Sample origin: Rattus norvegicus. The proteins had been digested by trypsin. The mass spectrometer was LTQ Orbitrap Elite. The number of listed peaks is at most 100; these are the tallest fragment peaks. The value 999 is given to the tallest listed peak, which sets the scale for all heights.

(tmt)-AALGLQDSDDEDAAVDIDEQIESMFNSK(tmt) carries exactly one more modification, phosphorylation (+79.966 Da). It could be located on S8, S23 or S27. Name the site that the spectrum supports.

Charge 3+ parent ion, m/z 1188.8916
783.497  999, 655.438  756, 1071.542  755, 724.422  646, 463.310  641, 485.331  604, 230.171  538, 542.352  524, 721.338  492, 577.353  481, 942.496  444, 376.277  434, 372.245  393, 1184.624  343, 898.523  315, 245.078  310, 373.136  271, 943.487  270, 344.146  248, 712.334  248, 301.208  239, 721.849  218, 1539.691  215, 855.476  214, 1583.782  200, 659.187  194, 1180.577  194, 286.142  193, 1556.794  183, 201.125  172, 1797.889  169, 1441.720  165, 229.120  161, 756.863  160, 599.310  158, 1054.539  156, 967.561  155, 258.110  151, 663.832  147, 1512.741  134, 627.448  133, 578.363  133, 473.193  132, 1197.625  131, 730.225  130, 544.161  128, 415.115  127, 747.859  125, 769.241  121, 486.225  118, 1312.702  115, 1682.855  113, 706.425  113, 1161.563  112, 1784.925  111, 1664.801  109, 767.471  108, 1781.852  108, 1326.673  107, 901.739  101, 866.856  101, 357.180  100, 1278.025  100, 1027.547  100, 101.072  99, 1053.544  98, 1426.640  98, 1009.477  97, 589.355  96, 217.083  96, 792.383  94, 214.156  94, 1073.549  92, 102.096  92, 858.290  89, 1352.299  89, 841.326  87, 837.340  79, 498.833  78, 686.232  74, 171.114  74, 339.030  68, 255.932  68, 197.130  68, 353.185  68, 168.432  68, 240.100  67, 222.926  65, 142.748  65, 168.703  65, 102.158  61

The fragment evidence, y6 at 942.496, y7 at 1071.542 and y8 at 1184.624, agrees with S8 but not with S23. There is a fit between y2 at 463.310, y4 at 724.422 and y7 at 1071.542 and S8, and none between y2 at 463.310, y4 at 724.422 and y7 at 1071.542 and S27. With the modification at S8, the peptide reads (tmt)-AALGLQDS(ph)DDEDAAVDIDEQIESMFNSK(tmt).

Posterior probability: 0.99
Peak identities:
101.072 Q immonium
171.114 int(LG)
201.125 int(DI-CO)
217.083 int(ES)
229.120 int(DI)
230.171 tag ion
240.100 int(EQ-H2O)
245.078 int(DE)
258.110 int(EQ)
286.142 int(AVD)
301.208 b1
344.146 int(DID)
357.180 int(LQD)
372.245 b2
373.136 int(DEQ)
376.277 y1
463.310 y2
473.193 int(DIDE)
485.331 b3
486.225 int(IDEQ)
542.352 b4
577.353 y3
655.438 b5
724.422 y4
783.497 b6
898.523 b7
942.496 y6
1071.542 y7
1184.624 y8
1441.720 y10